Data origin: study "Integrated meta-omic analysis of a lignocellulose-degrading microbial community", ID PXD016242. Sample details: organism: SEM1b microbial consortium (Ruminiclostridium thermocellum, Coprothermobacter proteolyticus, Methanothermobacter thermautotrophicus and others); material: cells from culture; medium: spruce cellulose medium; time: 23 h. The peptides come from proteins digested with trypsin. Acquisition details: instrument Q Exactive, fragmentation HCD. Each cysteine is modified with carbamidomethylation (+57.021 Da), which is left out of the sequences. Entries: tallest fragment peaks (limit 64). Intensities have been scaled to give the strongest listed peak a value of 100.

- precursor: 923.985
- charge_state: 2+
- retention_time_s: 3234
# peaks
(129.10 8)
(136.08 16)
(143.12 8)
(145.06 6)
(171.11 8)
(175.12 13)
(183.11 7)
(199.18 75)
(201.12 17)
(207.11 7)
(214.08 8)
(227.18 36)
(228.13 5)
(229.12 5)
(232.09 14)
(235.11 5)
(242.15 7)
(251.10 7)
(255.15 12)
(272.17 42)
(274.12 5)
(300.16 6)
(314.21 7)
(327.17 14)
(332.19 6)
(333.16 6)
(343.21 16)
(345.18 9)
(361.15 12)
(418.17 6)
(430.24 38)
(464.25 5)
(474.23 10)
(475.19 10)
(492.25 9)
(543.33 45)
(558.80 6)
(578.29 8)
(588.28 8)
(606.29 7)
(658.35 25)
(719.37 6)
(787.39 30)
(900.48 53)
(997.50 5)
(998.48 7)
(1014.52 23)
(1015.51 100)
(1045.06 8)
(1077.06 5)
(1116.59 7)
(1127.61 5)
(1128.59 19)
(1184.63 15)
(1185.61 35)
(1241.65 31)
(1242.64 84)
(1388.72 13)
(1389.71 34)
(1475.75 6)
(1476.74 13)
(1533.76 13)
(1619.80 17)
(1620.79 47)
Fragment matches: 1015.51 y9, 1242.64 y12, 199.18 a2, 900.48 y8, 1620.79 y16, 543.33 y5, 272.17 y2, 430.24 y4, 227.18 b2, 1185.61 y11, 1389.71 y13, 787.39 y7, 658.35 y6, 1128.59 y10, 201.12 internal-IS, 343.21 y3, 232.09 internal-SGS, 175.12 y1, 1476.74 y14, 1533.76 y15, 255.15 y2-NH3, 345.18 internal-ISGS, 143.12 internal-GI-CO, 214.08 internal-SGS-H2O, 171.11 internal-GI, 998.48 y9-NH3, 314.21 b3, 183.11 internal-IS-H2O, 207.11 internal-SF-CO, 719.37 b8, 145.06 internal-SG, 228.13 internal-GGI, 229.12 internal-IN(+0.98), 997.50 y9-H2O, 235.11 internal-SF
Putative peptide: LISGSFGGIN(+0.98)LEDISAPR
P(correct): 0.80
Alternative assignments: LLSGSFGGIN(+0.98)LEDISAPR 0.20
The sequence fits with Ile and with Leu.